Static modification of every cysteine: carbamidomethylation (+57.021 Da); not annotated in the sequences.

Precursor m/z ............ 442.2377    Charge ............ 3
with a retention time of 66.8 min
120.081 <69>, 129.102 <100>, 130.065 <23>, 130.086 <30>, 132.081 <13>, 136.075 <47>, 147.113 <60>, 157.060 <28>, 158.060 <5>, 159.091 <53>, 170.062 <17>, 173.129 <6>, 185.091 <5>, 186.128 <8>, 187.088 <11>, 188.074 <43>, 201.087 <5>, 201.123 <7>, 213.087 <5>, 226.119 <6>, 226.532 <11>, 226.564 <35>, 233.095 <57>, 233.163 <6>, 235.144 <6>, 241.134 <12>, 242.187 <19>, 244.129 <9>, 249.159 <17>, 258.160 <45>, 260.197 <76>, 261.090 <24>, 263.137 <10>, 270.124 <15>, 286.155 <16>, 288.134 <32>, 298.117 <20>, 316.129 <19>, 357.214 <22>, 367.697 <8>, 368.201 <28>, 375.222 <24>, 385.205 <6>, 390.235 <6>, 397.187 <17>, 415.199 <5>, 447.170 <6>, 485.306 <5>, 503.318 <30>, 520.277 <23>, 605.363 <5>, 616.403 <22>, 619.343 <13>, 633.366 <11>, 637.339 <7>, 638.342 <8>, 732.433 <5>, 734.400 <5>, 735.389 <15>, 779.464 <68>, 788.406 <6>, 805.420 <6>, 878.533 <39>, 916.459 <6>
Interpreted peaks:
y1 +K 147.113
y2 +L 260.197
y3 +D 375.222
y4 +K 503.318
y5 +I 616.403
y6 +Y 779.464
y6++ 390.235
y7 +V 878.533
b2 +ME 261.090
b3 +W 447.170
y1-H2O 129.102
y1-NH3 130.086
y2-H2O 242.187
y3-H2O 357.214
y4-H2O 485.306
a2 233.095
VY-CO internal 235.144
KD internal 244.129
WV-CO internal 258.160
VY internal 263.137
WV internal 286.155
EW-CO internal 288.134
EW-H2O internal 298.117
EW internal 316.129
EWV-H2O internal 397.187
EWV internal 415.199
YIKD internal 520.277
immonium Y 136.075
immonium W 159.091
Best candidate: MEWVYIKDLK
P(correct): 0.99
Other candidates: none
Molecular formula: C63H97N13O16S
Precursor error: +1.2 ppm
Matched intensity: 65%
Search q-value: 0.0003
Protein: Asparagine--tRNA ligase (asnS, H9UDQ9)
Organism: Fervidobacterium pennivorans
Residues the ladder does not order: M1-E2

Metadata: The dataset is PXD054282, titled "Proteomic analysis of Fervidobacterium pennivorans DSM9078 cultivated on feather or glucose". The sample is from Fervidobacterium pennivorans DSM 9078. Sample details: strain: DSM 9078; genome: CP003260. Protein cleavage by trypsin. The mass spectrometer was Orbitrap Exploris 480.